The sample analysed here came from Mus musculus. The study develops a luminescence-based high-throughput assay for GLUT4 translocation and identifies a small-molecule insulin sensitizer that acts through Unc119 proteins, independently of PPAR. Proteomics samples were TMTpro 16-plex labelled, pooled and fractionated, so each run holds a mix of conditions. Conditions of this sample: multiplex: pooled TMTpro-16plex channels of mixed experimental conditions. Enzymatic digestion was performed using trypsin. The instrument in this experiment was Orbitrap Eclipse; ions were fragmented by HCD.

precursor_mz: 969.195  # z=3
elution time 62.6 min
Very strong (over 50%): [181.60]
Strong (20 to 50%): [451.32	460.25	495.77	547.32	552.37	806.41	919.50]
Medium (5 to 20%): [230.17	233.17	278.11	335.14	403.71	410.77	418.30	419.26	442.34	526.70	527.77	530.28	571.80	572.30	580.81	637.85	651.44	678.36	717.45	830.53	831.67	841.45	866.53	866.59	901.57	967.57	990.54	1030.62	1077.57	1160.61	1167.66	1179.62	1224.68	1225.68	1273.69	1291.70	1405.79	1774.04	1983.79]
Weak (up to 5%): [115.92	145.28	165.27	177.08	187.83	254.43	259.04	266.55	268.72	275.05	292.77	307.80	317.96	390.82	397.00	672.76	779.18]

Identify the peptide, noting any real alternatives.
[TMTpro]-NQMQIASTLLNYGAETNTVTK[TMTpro], almost certain

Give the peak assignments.
451.32	y1
552.37	y2
651.44	y3
866.53	y5
967.57	y6
1167.66	y8
1224.68	y9
419.26	b1
547.32	b2
678.36	b3
806.41	b4
919.50	b5
990.54	b6
1077.57	b7
1291.70	b9
1160.61	b8-H2O
1273.69	b9-H2O
278.11	internal-NY
335.14	internal-NYG
1225.68	y9 isotope